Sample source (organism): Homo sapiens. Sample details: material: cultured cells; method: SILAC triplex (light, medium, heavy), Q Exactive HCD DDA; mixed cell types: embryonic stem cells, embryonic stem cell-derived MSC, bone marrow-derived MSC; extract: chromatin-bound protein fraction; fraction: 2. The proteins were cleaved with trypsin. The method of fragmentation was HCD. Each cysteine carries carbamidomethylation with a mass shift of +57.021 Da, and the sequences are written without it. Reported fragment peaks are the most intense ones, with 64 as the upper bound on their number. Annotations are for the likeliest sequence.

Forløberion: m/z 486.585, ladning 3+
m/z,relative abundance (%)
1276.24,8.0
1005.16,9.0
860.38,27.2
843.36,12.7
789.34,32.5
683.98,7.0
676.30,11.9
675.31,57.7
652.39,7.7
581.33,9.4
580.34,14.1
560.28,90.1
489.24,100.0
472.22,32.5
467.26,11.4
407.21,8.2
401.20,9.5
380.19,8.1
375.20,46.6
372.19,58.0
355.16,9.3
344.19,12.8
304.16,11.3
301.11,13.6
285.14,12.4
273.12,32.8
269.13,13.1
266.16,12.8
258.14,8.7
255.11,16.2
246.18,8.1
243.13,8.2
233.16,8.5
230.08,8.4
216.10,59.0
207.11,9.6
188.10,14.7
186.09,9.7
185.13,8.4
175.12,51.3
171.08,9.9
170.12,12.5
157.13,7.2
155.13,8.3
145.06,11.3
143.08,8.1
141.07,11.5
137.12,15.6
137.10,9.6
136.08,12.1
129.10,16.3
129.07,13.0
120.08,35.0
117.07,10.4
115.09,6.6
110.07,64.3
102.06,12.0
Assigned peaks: 175.12 y1, 304.16 y2, 375.20 y3, 188.10 y3²⁺, 489.24 y4, 560.28 y5, 675.31 y6, 789.34 y7, 860.38 y8, 216.10 b2, 273.12 b3, 372.19 b4, 472.22 y4-NH3, 843.36 y8-NH3, 255.11 b3-H2O, 355.16 b4-NH3, 467.26 b5-H2O, 580.34 b6-H2O, 581.33 b6-NH3, 344.19 a4, 157.13 internal LA-CO, 185.13 internal LA, 186.09 internal AN, 230.08 internal ND, 258.14 internal TGV, 301.11 internal AND, 102.06 imm E
Matches:
  NTGVILANDANAER, 99%
Modified residues: none
Theoretical neutral mass: 1456.7270 Da
Intensity explained: 66%
Bonds covered: 11 of 13
Source protein: 28S rRNA (cytosine(4447)-C(5))-methyltransferase (NOP2, P46087)
Protein positions: 408-421